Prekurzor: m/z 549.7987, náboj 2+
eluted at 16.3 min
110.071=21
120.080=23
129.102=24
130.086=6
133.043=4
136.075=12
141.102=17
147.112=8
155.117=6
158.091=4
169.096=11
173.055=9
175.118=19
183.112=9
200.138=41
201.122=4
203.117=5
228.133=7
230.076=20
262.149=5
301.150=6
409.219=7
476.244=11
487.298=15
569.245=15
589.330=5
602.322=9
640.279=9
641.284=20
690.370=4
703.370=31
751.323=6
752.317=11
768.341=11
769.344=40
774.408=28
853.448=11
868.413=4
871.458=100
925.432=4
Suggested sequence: NLPATDAIQR, 0.99
Modified residues: none; Error: -0.1 ppm; Explained intensity: 49%; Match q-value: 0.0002; Residues the ladder does not order: N1-L2, A7-Q9
Peak labels:
PA-CO internal: 141.102
y1-NH3: 158.091
PA internal: 169.096
y1: 175.118
a2: 200.138
b2: 228.133
y4: 487.298
y5: 602.322
y6: 703.370
y7: 774.408
y8-H2O: 853.448
y8: 871.458
Likely also present: DGGVQAC[Carbamidomethyl]FSR/2 at m/z 548.75, with b2 173.055, b3 230.076, y2 262.149, y3 409.219, y4 569.245, y5 640.279, y6 768.341

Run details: Origin (species): Mus musculus. Sample conditions: extract: FFPE tissue, SDS lysis, FASP trypsin digestion. Peptides were generated by digestion with trypsin. For these measurements the instrument was Orbitrap Exploris 480.